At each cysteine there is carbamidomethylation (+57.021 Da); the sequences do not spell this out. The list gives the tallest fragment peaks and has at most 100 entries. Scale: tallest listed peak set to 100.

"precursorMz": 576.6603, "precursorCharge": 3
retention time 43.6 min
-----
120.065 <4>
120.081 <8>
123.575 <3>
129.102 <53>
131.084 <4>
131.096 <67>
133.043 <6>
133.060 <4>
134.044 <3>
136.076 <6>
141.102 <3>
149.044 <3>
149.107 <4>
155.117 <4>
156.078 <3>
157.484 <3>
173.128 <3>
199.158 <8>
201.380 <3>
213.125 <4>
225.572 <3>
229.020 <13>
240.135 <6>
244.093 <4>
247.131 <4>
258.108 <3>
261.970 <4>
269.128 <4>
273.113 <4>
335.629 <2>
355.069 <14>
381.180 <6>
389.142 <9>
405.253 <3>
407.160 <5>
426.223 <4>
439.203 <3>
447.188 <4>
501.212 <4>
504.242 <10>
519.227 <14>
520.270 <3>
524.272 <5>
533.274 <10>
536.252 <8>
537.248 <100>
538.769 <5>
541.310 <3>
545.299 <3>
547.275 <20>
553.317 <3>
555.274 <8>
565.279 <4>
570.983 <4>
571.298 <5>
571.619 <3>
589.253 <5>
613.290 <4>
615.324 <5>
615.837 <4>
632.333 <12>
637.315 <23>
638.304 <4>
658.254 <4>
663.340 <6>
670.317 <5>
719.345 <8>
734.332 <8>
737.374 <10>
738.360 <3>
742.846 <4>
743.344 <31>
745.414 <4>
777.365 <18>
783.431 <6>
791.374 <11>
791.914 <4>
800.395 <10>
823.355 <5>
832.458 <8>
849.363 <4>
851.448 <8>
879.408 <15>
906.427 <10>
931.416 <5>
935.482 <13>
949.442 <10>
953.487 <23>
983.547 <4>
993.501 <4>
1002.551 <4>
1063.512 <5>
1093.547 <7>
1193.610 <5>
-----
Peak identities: b2-H2O++ (120.08), y1+ (133.06), b2-NH3+ (240.14), y2-H2O+ (244.09), y5+ (504.24), p-NH3+++ (570.98), y6+ (632.33), y7+ (745.41), b8+ (783.43), y16-NH3++ (791.91), b10+ (983.55), y10+ (1002.55)
Putative IDs:
- KQELGGLGISIKGGKEN (confidence 0.90)
PTMs: none; Theoretical neutral mass: 1726.9577 Da; Precursor error: +0.8 ppm; Intensity explained: 8%; Bond coverage: 6 of 16; Organism: Homo sapiens; Measured neutral mass: 1726.959 Da; Residues the ladder does not order: K1-L7, I9-S10, G13-E16

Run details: The specimen is from Homo sapiens. The proteins underwent Lys-N digestion. Fragmentation was carried out by HCD, with Orbitrap Eclipse as the instrument.